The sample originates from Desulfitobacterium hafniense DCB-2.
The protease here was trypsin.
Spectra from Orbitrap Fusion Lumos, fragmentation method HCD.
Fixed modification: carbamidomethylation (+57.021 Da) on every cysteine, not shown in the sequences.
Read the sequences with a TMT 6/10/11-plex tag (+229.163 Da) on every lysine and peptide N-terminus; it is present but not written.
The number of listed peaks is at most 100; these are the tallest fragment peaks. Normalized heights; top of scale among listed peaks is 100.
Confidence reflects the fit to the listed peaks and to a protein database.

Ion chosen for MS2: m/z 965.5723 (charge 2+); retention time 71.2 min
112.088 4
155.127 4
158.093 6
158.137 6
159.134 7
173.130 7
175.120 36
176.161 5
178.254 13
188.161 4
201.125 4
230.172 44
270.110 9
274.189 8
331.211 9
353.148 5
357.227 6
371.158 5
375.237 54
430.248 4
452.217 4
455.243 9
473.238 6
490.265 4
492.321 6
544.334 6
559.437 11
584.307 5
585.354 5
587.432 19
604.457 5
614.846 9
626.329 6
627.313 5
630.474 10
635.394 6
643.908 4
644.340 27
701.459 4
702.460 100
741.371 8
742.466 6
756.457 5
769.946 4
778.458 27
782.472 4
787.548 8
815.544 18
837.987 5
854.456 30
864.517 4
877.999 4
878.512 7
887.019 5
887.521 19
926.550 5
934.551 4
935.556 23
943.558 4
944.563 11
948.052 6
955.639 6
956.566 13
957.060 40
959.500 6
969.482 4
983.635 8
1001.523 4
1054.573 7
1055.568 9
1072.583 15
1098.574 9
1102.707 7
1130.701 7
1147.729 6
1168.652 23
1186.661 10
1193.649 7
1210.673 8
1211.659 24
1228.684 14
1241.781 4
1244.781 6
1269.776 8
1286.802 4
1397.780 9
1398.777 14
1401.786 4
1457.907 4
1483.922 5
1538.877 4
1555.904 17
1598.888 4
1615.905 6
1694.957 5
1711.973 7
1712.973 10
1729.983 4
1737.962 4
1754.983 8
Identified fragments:
immonium R-NH3	112.088
y1-NH3	158.093
TV-CO internal	173.130
y1	175.120
TV internal	201.125
whole tag	230.172
PGD internal	270.110
y2	274.189
y3-H2O	357.227
PGDT internal	371.158
y3	375.237
y4-NH3	473.238
y4	490.265
a1	559.437
b1	587.432
y11^2	614.846
y6-H2O	626.329
y6-NH3	627.313
b7-NH3^2	635.394
b7^2	643.908
y6	644.340
b2	702.460
b10-NH3^2	769.946
b10^2	778.458
a3	787.548
b3	815.544
b12^2	878.512
a5	955.639
parent-H2O^2	956.566
parent-NH3^2	957.060
b5	983.635
y9-NH3	1001.523
y10-NH3	1098.574
a6	1102.707
b6	1130.701
y11-H2O	1210.673
y11-NH3	1211.659
y11	1228.684
b7-NH3	1269.776
b7	1286.802
b10-NH3	1538.877
b10	1555.904
Top candidate: KDLPAFRPGDTVR
Confidence: almost certain
Alternative assignments: none in contention
Formula: C81[13C]8H146N22[15N]2O23
Precursor error: +5.1 ppm
Bond coverage: 10 of 12
Protein's organism: Desulfitobacterium hafniense
Observed mass: 1929.130 Da